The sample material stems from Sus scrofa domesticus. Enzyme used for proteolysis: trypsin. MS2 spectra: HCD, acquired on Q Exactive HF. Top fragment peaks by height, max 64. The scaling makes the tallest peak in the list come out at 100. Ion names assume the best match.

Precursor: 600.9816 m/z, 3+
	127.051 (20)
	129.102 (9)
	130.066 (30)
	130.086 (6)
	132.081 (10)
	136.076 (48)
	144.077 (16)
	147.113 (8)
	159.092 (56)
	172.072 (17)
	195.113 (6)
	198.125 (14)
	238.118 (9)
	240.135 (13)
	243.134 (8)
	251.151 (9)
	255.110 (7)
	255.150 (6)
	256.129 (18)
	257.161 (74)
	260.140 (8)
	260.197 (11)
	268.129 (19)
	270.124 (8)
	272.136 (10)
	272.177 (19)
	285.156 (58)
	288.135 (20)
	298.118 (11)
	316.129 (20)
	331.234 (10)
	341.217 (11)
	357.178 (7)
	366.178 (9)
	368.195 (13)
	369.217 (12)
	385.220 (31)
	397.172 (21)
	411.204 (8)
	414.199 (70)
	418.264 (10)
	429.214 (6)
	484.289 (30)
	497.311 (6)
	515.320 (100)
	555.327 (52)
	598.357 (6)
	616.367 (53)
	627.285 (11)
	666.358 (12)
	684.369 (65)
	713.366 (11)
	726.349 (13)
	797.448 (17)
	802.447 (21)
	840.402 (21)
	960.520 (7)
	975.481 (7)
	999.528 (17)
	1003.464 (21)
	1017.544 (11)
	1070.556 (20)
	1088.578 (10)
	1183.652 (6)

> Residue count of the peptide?
Peptide length = 16 residues.

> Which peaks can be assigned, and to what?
[(147.113, "y1"), (260.197, "y2"), (331.234, "y3"), (418.264, "y4"), (515.320, "y5"), (616.367, "y6"), (802.447, "y7"), (960.520, "y9"), (1017.544, "y10"), (1088.578, "y11"), (172.072, "b1"), (285.156, "b2"), (414.199, "b3"), (713.366, "b5"), (129.102, "y1-H2O"), (130.086, "y1-NH3"), (497.311, "y5-H2O"), (598.357, "y6-H2O"), (999.528, "y10-H2O"), (1070.556, "y11-H2O"), (1183.652, "y12-H2O"), (268.129, "b2-NH3"), (397.172, "b3-NH3"), (144.077, "a1"), (257.161, "a2"), (238.118, "int. PSA-H2O"), (243.134, "int. LE"), (256.129, "int. PSA"), (260.140, "int. TW-CO"), (270.124, "int. TW-H2O"), (288.135, "int. TW"), (298.118, "int. EW-H2O"), (316.129, "int. EW"), (357.178, "int. TPSA"), (411.204, "int. LEW-H2O"), (429.214, "int. LEW"), (159.092, "immonium W")]

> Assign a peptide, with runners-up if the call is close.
{"(cam)-NLEWIAGGTWTPSALK": "very likely"}